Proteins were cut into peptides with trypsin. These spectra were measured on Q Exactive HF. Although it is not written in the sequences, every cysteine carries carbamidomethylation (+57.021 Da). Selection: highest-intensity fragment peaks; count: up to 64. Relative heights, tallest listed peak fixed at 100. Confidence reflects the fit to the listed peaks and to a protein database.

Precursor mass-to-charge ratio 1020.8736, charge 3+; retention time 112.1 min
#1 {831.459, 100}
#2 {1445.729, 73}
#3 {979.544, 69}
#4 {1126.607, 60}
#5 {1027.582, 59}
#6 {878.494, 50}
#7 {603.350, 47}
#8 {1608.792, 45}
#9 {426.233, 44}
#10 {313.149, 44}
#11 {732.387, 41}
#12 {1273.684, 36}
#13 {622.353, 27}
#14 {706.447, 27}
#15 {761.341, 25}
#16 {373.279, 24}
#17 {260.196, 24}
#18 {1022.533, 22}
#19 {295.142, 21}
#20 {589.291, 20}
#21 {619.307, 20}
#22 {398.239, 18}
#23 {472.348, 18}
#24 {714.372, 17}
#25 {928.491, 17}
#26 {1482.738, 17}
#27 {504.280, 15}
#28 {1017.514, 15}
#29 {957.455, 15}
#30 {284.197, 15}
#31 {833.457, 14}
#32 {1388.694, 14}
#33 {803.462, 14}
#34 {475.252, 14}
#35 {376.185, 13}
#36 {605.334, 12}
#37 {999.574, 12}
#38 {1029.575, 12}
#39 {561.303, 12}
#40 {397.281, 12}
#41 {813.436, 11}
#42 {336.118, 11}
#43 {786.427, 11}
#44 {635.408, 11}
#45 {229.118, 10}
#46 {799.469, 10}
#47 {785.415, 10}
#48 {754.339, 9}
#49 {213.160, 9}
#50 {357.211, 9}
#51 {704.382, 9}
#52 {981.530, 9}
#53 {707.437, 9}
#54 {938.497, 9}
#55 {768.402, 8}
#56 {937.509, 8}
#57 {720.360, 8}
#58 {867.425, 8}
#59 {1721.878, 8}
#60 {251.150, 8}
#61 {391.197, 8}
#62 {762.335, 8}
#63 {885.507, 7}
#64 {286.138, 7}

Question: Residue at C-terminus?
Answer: Lysine, i.e. K.

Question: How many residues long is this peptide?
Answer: Residues: 27.

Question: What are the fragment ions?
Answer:
| m/z | ion |
|---|---|
| 213.160 | LV internal |
| 229.118 | b2 |
| 260.196 | y2 |
| 295.142 | FF internal |
| 313.149 | PTN internal |
| 336.118 | YGD internal |
| 357.211 | b3 |
| 373.279 | y3 |
| 376.185 | FDL internal |
| 391.197 | KFD internal |
| 426.233 | PTNL internal |
| 472.348 | y4 |
| 475.252 | FDLV internal |
| 504.280 | b4 |
| 619.307 | b5 |
| 622.353 | PVPTNL internal |
| 635.408 | y5 |
| 706.447 | y6 |
| 714.372 | b6-H2O |
| 732.387 | b6 |
| 803.462 | y7-H2O |
| 831.459 | b7 |
| 878.494 | y8 |
| 979.544 | y9 |
| 1017.514 | y18 2+ |
| 1027.582 | b9 |
| 1126.607 | y10 |
| 1273.684 | y11 |
| 1388.694 | y12 |
| 1445.729 | y13 |
| 1608.792 | y14 |
| 1721.878 | y15 |

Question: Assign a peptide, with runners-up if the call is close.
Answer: VEKFDLVPVPTNLYGDFFTGDAYVILK
P(correct): 0.99
Other possibilities: n/a

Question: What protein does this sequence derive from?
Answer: Gelsolin (GSN, P06396), residues 73 to 99.

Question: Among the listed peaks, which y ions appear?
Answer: y2, y3, y4, y5, y6, y8, y9, y10, y11, y12, y13, y14, y15 and y18.

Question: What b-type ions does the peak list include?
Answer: b2, b3, b4, b5, b6, b7 and b9.